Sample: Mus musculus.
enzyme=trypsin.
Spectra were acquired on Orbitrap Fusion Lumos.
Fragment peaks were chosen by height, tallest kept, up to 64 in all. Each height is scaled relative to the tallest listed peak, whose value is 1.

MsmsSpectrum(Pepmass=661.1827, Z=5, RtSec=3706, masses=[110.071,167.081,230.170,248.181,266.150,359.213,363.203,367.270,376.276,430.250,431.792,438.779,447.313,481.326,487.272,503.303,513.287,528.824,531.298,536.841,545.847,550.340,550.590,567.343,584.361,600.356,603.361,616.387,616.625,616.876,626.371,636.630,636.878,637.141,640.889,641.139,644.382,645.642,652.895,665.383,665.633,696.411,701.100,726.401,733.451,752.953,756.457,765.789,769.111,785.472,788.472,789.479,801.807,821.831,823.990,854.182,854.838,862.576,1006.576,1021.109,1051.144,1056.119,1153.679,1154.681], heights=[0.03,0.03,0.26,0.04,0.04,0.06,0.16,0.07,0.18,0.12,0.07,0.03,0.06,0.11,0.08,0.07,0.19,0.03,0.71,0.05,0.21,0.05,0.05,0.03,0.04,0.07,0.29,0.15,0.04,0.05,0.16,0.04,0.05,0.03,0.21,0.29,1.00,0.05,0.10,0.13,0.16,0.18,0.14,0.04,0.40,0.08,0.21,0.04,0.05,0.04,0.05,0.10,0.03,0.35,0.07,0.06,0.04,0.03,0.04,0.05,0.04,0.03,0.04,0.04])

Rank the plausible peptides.
  [+229.1629]-EATLPPVS[+79.9663]PPK[+229.1629]AALSVDEVEK[+229.1629]K[+229.1629]	high, 99%

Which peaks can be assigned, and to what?
b4 = 644.382 | b3 = 531.298 | y14^3 = 733.451 | y6^2 = 603.361 | intact tag = 230.170 | y5^2 = 545.847 | b3-H2O = 513.287 | y8^2 = 696.411 | y1 = 376.276 | b4-H2O = 626.371 | a4 = 616.387 | y13^3 = 701.100 | b2 = 430.250 | y4^2 = 481.326 | y7^2 = 652.895 | y9^2 = 752.953 | a3 = 503.303 | y3^2 = 431.792 | y2^2 = 367.270 | y11^2 = 823.990 | b1 = 359.213 | y5-H2O^2 = 536.841 | y10^2 = 788.472 | b8-H3PO4 = 1006.576 | y13^2 = 1051.144 | y3 = 862.576

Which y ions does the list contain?
y1, y2, y3, y4, y5, y6, y7, y8, y9, y10, y11, y13 and y14.

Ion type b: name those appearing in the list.
b1, b2, b3 and b4.

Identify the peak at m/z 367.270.
m/z 367.270 = y2^2; the last 2 residues (KK), charge 2+.